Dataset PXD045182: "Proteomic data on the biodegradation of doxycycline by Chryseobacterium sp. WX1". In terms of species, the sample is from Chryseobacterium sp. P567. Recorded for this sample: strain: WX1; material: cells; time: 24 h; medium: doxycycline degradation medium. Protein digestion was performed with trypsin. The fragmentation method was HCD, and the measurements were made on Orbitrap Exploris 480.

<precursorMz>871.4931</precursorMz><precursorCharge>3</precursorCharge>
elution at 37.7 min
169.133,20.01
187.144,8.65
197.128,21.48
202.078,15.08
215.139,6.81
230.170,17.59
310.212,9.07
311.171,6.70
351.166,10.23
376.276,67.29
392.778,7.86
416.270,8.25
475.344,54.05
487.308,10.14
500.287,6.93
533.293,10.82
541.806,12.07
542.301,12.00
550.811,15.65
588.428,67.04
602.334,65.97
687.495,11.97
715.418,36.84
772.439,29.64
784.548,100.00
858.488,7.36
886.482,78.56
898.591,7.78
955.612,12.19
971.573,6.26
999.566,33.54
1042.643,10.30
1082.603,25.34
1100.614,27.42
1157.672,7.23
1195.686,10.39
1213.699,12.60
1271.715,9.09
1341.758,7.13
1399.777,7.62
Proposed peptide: [TMT6plex]-SVADIGNITIQNDSGNPVLVK[TMT6plex], 0.99
PTMs: a TMT 6/10/11-plex tag on the N-terminus and a TMT 6/10/11-plex tag on K21
Formula: C108[13C]8H196N28[15N]2O37
Backbone bonds with an ion: 19 of 20
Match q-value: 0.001
Observed mass: 2611.457 Da
Peak assignments:
169.133,20.01 [internal PV-CO]
187.144,8.65 [internal IT-CO]
197.128,21.48 [internal PV]
202.078,15.08 [unassigned]
215.139,6.81 [internal IT]
230.170,17.59 [intact tag]
310.212,9.07 [internal PVL]
311.171,6.70 [internal NPV]
351.166,10.23 [unassigned]
376.276,67.29 [y1]
392.778,7.86 [y5^2]
416.270,8.25 [b2]
475.344,54.05 [y2]
487.308,10.14 [b3]
500.287,6.93 [unassigned]
533.293,10.82 [unassigned]
541.806,12.07 [unassigned]
542.301,12.00 [unassigned]
550.811,15.65 [unassigned]
588.428,67.04 [y3]
602.334,65.97 [b4]
687.495,11.97 [y4]
715.418,36.84 [b5]
772.439,29.64 [b6]
784.548,100.00 [y5]
858.488,7.36 [a7]
886.482,78.56 [b7]
898.591,7.78 [y6]
955.612,12.19 [y7]
971.573,6.26 [a8]
999.566,33.54 [b8]
1042.643,10.30 [y8]
1082.603,25.34 [b9-H2O]
1100.614,27.42 [b9]
1157.672,7.23 [y9]
1195.686,10.39 [b10-H2O]
1213.699,12.60 [b10]
1271.715,9.09 [y10]
1341.758,7.13 [b11]
1399.777,7.62 [y11]